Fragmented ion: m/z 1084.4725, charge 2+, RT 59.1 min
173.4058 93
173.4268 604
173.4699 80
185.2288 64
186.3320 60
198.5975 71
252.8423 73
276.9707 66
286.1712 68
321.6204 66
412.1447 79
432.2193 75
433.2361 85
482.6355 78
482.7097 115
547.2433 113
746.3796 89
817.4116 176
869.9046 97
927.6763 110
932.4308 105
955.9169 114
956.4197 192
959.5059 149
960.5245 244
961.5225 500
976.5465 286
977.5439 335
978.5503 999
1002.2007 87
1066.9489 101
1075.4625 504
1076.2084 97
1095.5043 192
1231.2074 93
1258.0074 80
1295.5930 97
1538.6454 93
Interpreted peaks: 1075.4625 [parent-H2O^2], 1095.5043 [y9], 956.4197 [y17^2 M+1], 817.4116 [y7], 955.9169 [y17^2], 547.2433 [y4], 932.4308 [y8], 1295.5930 [y11], 869.9046 [y15^2], 1538.6454 [y13], 746.3796 [y6], 412.1447 [b4-H2O], 432.2193 [y3]
Likeliest peptide: EQGDLSENAEYDAAKDEQR
Conf.: 99%
Modified residues: none
Chemical formula: C87H134N26O39
Bond coverage: 10 of 18
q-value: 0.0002

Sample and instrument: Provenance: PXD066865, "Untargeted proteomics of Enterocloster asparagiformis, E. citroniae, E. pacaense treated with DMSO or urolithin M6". The sample: material: cell lysate; treatment: vehicle (DMSO); time: 4 h. The peptides come from proteins digested with trypsin. Mass spectrometer used: Orbitrap Fusion.